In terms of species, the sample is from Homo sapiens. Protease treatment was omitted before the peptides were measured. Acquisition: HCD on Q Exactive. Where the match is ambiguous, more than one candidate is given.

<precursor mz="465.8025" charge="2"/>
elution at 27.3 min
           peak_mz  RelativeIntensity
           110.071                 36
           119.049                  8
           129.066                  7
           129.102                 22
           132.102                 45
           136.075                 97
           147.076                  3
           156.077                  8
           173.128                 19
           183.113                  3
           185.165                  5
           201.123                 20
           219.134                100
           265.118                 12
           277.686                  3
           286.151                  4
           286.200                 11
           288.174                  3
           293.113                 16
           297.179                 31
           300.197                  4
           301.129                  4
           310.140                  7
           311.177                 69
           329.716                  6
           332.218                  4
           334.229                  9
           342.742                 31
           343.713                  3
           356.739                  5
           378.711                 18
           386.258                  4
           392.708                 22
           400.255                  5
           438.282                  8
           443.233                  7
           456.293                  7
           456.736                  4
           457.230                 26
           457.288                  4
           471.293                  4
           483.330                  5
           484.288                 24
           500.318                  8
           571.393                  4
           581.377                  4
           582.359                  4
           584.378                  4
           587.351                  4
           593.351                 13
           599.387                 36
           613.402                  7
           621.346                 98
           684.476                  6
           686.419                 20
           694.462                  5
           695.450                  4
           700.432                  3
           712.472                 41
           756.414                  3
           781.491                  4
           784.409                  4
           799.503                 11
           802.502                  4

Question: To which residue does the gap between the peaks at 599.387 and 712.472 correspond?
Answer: Difference 113.085, in line with leucine or isoleucine (L/I) (residue mass 113.084).

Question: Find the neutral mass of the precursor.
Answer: With 1.00728 as the proton mass, (m/z − 1.00728) × 2 = 929.590 Da.

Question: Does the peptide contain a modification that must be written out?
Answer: Nope.

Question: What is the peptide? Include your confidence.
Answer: {"KTKAAVISL": "secure, 99%"}

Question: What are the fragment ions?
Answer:
* 132.102 = y1+
* 219.134 = y2+
* 332.218 = y3+
* 802.502 = y8+
* 500.318 = b5+
* 599.387 = b6+
* 300.197 = b6++
* 712.472 = b7+
* 356.739 = b7++
* 799.503 = b8+
* 400.255 = b8++
* 201.123 = y2-H2O+
* 581.377 = b6-H2O+
* 582.359 = b6-NH3+
* 694.462 = b7-H2O+
* 695.450 = b7-NH3+
* 781.491 = b8-H2O+
* 571.393 = a6+
* 684.476 = a7+
* 457.288 = prec-NH3++